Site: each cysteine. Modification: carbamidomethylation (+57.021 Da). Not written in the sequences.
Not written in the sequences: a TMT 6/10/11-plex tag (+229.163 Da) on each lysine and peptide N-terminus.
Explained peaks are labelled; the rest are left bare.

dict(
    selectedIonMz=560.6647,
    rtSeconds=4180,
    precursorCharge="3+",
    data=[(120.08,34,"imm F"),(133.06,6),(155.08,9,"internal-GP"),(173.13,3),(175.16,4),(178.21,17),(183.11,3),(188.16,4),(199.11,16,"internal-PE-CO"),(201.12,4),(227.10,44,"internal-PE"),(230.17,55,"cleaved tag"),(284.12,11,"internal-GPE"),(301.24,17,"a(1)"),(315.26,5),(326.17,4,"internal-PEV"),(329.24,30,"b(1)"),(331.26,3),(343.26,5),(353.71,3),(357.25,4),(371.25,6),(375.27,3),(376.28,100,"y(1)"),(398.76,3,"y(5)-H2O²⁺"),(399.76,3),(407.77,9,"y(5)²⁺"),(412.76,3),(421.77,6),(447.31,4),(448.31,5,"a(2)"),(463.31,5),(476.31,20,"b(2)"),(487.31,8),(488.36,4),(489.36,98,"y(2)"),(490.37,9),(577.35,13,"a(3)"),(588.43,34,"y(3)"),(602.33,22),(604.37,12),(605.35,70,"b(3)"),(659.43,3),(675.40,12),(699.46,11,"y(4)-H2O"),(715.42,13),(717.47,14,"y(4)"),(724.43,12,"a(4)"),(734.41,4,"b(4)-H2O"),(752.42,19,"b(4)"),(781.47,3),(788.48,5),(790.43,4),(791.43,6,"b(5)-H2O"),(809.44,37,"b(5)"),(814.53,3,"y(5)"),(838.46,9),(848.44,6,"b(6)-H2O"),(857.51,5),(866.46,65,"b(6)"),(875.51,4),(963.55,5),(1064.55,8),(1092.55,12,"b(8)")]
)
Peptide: VFEFGGPEVLK (prob. 0.99)
Mods: only the fixed ones
Explained intensity: 78%
Cleavages seen: 10 of 10
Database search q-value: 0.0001
From protein: Quinone oxidoreductase (Cryz, P47199)
Position in protein: 13-23
Protein's organism: Mus musculus
Residues the ladder does not order: none

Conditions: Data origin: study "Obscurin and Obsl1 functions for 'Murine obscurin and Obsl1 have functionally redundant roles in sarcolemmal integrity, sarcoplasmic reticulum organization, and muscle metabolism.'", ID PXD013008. This sample is of Mus musculus origin. The protease here was trypsin. Acquisition: HCD on LTQ Orbitrap Elite.